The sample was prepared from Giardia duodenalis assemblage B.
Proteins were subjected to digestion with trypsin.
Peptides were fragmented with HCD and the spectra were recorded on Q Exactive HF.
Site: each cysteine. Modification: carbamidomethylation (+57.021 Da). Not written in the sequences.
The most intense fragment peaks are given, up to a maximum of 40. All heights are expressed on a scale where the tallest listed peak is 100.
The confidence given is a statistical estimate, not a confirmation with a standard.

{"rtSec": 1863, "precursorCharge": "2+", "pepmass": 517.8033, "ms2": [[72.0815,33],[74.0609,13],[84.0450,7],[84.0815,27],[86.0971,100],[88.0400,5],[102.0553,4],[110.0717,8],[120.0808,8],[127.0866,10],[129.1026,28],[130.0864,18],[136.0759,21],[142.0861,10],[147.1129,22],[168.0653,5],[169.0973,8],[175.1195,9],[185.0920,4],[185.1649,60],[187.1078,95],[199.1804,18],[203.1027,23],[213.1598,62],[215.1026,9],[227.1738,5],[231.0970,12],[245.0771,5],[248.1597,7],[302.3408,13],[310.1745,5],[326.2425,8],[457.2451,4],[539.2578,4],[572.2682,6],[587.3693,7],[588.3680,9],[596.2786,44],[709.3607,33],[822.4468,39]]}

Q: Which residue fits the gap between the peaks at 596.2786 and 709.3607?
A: The residue mass of leucine or isoleucine (L/I) is 113.0841, which matches the gap of 113.0821.

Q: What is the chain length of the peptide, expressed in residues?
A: Residues: 9.

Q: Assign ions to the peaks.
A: 175.1195 (y(1)); 539.2578 (y(4)); 596.2786 (y(5)); 709.3607 (y(6)); 822.4468 (y(7)); 213.1598 (b(2)); 326.2425 (b(3)); 185.1649 (a(2)); 199.1804 (internal-II-CO); 227.1738 (internal-II); 72.0815 (immonium V); 86.0971 (immonium L/I); 136.0759 (immonium Y)

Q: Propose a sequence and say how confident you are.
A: IVIIGSYNR
Certainty: firm

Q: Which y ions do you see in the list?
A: y1, y4, y5, y6 and y7.

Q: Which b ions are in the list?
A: b2 and b3.

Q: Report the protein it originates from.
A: Ribokinase (QR46_1820, A0A132NVV6), residues 31 to 39.